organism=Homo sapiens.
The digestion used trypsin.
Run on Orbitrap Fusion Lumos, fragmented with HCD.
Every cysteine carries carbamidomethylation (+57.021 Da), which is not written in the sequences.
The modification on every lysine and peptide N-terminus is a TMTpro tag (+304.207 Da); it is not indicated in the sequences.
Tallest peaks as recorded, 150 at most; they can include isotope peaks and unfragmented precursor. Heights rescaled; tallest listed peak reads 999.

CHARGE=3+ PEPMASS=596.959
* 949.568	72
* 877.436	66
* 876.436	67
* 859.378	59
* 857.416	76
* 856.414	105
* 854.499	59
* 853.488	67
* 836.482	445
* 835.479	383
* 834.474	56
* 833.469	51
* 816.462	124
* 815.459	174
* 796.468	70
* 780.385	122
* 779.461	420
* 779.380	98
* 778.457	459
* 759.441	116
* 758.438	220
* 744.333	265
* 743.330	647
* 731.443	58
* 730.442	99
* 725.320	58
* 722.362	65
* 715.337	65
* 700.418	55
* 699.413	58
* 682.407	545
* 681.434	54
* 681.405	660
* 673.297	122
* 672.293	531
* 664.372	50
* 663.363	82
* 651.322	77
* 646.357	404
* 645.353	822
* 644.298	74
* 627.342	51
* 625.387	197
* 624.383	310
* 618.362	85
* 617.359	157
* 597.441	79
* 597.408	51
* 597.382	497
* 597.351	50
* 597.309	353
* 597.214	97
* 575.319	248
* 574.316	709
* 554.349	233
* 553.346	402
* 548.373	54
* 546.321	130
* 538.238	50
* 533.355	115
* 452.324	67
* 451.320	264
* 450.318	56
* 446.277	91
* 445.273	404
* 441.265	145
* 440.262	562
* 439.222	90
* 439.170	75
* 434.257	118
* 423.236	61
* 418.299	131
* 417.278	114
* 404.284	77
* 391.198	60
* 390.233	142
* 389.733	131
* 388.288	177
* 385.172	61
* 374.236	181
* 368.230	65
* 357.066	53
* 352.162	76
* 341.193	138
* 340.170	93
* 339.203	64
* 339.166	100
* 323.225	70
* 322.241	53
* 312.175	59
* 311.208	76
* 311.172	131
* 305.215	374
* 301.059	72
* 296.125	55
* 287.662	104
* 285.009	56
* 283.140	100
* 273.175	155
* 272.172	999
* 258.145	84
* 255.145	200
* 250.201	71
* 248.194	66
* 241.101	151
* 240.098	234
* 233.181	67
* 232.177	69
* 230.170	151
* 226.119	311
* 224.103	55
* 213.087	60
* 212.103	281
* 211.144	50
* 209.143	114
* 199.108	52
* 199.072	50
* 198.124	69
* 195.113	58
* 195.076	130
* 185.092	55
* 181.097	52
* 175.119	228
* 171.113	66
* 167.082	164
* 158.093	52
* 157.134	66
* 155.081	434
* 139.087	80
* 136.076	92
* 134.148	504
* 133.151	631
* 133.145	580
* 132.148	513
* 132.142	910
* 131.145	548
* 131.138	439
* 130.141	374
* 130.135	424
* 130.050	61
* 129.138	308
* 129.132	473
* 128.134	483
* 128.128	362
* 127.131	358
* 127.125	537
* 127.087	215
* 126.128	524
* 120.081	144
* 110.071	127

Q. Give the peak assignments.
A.
reporter ion	126.128
internal-GP-CO	127.087
reporter ion	127.125
reporter ion	127.131
reporter ion	128.128
reporter ion	128.134
reporter ion	129.132
reporter ion	129.138
reporter ion	130.135
reporter ion	130.141
reporter ion	131.138
reporter ion	131.145
reporter ion	132.142
reporter ion	132.148
reporter ion	133.145
reporter ion	133.151
reporter ion	134.148
internal-GP	155.081
y1-NH3	158.093
internal-LG	171.113
y1	175.119
internal-GPG	212.103
internal-PGA	226.119
y2-NH3	255.145
y2	272.172
y2 isotope	273.175
internal-GPGA	283.140
whole tag	305.215
internal-ALGP	339.203
y3-H3PO4	341.193
y8-H3PO4++	389.733
y3	439.170
y4-H3PO4	440.262
y4-H3PO4 isotope	441.265
b2-H3PO4	445.273
b2-H3PO4 isotope	446.277
y4	538.238
y5-H3PO4	553.346
y5-H3PO4 isotope	554.349
b3-H3PO4	574.316
b3-H3PO4 isotope	575.319
y6-H3PO4	624.383
y6-H3PO4 isotope	625.387
a3	644.298
b4-H3PO4	645.353
b4-H3PO4 isotope	646.357
y5	651.322
b3	672.293
b3 isotope	673.297
y7-H3PO4	681.405
y7-H3PO4 isotope	682.407
a4	715.337
y6	722.362
b4-H2O	725.320
b4	743.330
b4 isotope	744.333
b5-H3PO4	758.438
b5-H3PO4 isotope	759.441
y8-H3PO4	778.457
y7	779.380
y8-H3PO4 isotope	779.461
b6-H3PO4	815.459
b6-H3PO4 isotope	816.462
y9-H3PO4	835.479
b5	856.414
b5 isotope	857.416
y8	876.436
y8 isotope	877.436

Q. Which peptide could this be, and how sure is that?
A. S[Phospho]AEALGPGALVS[Phospho]PR
Conf.: 99%
Lower-ranked matches: n/a

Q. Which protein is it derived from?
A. Rho GTPase-activating protein 23 (ARHGAP23, Q9P227), residues 361 to 374.

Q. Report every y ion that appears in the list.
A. y1, y2, y3, y4, y5, y6, y7 and y8.

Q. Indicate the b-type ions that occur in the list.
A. b3, b4 and b5.

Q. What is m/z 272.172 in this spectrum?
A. What appears at m/z 272.172 is y2, namely the last 2 residues (PR), charge 1+.